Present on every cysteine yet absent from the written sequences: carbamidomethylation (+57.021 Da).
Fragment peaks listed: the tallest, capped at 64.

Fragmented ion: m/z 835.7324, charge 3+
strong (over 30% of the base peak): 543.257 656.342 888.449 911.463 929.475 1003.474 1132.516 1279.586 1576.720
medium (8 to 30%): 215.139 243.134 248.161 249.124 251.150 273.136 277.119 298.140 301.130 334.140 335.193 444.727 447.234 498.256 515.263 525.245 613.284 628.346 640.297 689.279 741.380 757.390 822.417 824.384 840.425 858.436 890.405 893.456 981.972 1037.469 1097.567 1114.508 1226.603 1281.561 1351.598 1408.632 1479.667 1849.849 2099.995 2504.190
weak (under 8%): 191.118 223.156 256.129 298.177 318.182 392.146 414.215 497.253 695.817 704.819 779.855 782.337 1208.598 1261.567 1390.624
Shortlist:
#1 EIYHITTAPAEFEDFKDYSTK | confident
PTMs: none | Theoretical neutral mass: 2504.1747 Da | Bonds covered: 18 of 20 | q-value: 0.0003 | Observed mass: 2504.175 Da | Order not shown by the fragments: E1-I2, T20-K21
What each peak is: 1576.720 y13 | 911.463 b8-H2O | 929.475 b8 | 1003.474 y8 | 1279.586 y10 | 543.257 b4 | 1132.516 y9 | 888.449 y7 | 656.342 b5 | 498.256 y4 | 613.284 y5 | 840.425 b7-H2O | 301.130 int YH | 1226.603 b11 | 1408.632 y11 | 1849.849 y16 | 298.140 y5-H2O²⁺ | 215.139 a2 | 1479.667 y12 | 741.380 y6 | 515.263 a4 | 1097.567 b10 | 248.161 y2 | 243.134 b2 | 335.193 y3 | 2099.995 y18 | 251.150 int HI | 689.279 int PAEFED | 824.384 y14²⁺ | 640.297 y10²⁺ | 273.136 int YH-CO | 757.390 b6 | 628.346 a5 | 277.119 int EF | 981.972 y17²⁺ | 249.124 int EF-CO | 1114.508 y9-H2O | 858.436 b7 | 525.245 b4-H2O | 444.727 y7²⁺ | 779.855 y13-H2O²⁺ | 1390.624 y11-H2O | 1208.598 b11-H2O | 223.156 int HI-CO | 414.215 int IYH | 695.817 y11-H2O²⁺ | 1261.567 y10-H2O | 704.819 y11²⁺ | 392.146 int FED

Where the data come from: Species sampled: Saccharomyces cerevisiae. Sample details: material: affinity pull-down eluate. Cleaved with trypsin. The mass spectrometer used for acquisition was Orbitrap Fusion Lumos. Where isotope peaks gave a fragment's charge, it was converted to its singly charged m/z.